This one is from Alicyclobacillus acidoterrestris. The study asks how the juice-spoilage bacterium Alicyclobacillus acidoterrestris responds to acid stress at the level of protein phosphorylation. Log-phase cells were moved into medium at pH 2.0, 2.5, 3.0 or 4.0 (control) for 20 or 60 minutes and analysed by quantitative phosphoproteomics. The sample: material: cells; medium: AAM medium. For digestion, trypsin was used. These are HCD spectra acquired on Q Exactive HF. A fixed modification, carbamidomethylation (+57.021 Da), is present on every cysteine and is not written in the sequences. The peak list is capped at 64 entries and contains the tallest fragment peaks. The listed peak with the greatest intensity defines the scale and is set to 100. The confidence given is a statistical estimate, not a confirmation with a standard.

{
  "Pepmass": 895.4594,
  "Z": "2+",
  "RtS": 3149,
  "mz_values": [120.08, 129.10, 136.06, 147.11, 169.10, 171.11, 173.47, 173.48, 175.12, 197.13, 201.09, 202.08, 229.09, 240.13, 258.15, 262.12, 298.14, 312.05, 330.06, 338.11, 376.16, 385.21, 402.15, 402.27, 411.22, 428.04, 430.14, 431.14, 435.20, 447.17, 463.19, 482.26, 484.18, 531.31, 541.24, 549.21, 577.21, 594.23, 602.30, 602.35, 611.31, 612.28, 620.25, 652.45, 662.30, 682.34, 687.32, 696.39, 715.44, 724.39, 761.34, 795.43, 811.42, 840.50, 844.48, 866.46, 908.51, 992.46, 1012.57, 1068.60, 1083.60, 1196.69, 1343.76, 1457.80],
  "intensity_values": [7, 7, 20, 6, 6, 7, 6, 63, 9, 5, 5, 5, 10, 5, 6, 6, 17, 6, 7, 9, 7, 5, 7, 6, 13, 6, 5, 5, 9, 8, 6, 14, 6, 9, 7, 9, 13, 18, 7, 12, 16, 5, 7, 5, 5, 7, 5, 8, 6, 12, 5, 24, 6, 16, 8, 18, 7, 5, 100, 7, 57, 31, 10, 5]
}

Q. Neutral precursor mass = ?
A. Subtract 1.00728 from the m/z and multiply the result by 2: 1788.904 Da.

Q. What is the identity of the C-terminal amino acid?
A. Lysine, i.e. K.

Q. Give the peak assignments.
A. 147.11 (y1 +K) | 402.27 (y4 +LAA) | 531.31 (y5 +E) | 602.35 (y6 +A) | 715.44 (y7 +I) | 844.48 (y8 +E) | 1012.57 (y10 +PA) | 1083.60 (y11 +A) | 1196.69 (y12 +L) | 1343.76 (y13 +F) | 1457.80 (y14 +N) | 447.17 (b4) | 594.23 (b5 +F) | 129.10 (y1-H2O) | 430.14 (b4-NH3) | 577.21 (b5-NH3) | 761.34 (b7-NH3) | 169.10 (internal AP) | 201.09 (internal AE) | 202.08 (internal SN) | 229.09 (internal NN) | 240.13 (internal APA) | 262.12 (internal NF) | 298.14 (internal PAE) | 376.16 (internal NNF) | 385.21 (internal AEIA) | 411.22 (internal PAEI) | 463.19 (internal SNNF) | 482.26 (internal PAEIA) | 611.31 (internal PAEIAE) | 120.08 (imm F)

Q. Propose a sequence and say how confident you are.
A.
* MSNNFLAPAEIAELAAK (confidence 0.99)

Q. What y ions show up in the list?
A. y1, y4, y5, y6, y7, y8, y10, y11, y12, y13 and y14.

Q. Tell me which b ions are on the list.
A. b4 and b5.